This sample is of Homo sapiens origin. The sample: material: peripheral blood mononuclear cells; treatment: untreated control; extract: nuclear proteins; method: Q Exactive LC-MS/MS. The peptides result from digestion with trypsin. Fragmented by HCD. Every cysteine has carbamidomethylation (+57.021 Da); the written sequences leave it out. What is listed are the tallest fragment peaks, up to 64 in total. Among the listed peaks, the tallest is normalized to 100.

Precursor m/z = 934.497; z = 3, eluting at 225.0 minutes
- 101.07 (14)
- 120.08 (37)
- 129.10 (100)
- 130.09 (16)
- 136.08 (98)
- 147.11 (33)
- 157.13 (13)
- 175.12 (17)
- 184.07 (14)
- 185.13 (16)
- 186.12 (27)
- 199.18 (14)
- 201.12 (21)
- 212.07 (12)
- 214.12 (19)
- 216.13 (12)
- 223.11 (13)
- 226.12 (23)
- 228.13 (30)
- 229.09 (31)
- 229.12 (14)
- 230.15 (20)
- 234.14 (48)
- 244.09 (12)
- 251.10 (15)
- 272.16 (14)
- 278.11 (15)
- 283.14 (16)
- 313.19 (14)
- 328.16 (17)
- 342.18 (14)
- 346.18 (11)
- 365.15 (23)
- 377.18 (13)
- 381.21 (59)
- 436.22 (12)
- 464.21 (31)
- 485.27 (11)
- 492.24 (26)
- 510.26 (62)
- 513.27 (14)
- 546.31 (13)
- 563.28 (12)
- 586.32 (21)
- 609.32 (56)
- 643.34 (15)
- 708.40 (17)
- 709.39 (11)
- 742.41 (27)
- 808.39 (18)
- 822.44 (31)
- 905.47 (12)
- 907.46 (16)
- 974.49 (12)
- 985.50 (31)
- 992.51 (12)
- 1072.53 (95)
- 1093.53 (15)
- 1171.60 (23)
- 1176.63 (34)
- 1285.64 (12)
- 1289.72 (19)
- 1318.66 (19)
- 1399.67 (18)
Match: TKDAGLGVYSLALLNNVSYNVVEFSK (prob. 0.99)
Modified residues: none
Share of listed intensity explained: 83%
Bonds covered: 20 of 25
Species: Homo sapiens
Precursor neutral mass: 2800.469 Da
Residues the ladder does not order: T1-K2, D3-L6, L11-A12
Peak labels:
- 101.07 (14) <?>
- 120.08 (37) <imm F>
- 129.10 (100) <y1-H2O>
- 130.09 (16) <y1-NH3>
- 136.08 (98) <imm Y>
- 147.11 (33) <y1>
- 157.13 (13) <int LA-CO>
- 175.12 (17) <?>
- 184.07 (14) <?>
- 185.13 (16) <int LA>
- 186.12 (27) <int NV-CO>
- 199.18 (14) <?>
- 201.12 (21) <int SL>
- 212.07 (12) <?>
- 214.12 (19) <int NV>
- 216.13 (12) <y2-H2O>
- 223.11 (13) <int YS-CO>
- 226.12 (23) <?>
- 228.13 (30) <int LN>
- 229.09 (31) <int NN>
- 229.12 (14) <int VE>
- 230.15 (20) <b2>
- 234.14 (48) <y2>
- 244.09 (12) <int DAG>
- 251.10 (15) <int YS>
- 272.16 (14) <int SLA>
- 278.11 (15) <int YN>
- 283.14 (16) <?>
- 313.19 (14) <int NVV>
- 328.16 (17) <int NNV>
- 342.18 (14) <int LNN>
- 346.18 (11) <?>
- 365.15 (23) <int SYN>
- 377.18 (13) <int YNV>
- 381.21 (59) <y3>
- 436.22 (12) <?>
- 464.21 (31) <int NVSY>
- 485.27 (11) <?>
- 492.24 (26) <y4-H2O>
- 510.26 (62) <y4>
- 513.27 (14) <?>
- 546.31 (13) <?>
- 563.28 (12) <?>
- 586.32 (21) <b6>
- 609.32 (56) <y5>
- 643.34 (15) <b7>
- 708.40 (17) <y6>
- 709.39 (11) <?>
- 742.41 (27) <b8>
- 808.39 (18) <?>
- 822.44 (31) <y7>
- 905.47 (12) <b9>
- 907.46 (16) <?>
- 974.49 (12) <b10-H2O>
- 985.50 (31) <y8>
- 992.51 (12) <b10>
- 1072.53 (95) <y9>
- 1093.53 (15) <?>
- 1171.60 (23) <y10>
- 1176.63 (34) <b12>
- 1285.64 (12) <y11>
- 1289.72 (19) <b13>
- 1318.66 (19) <?>
- 1399.67 (18) <y12>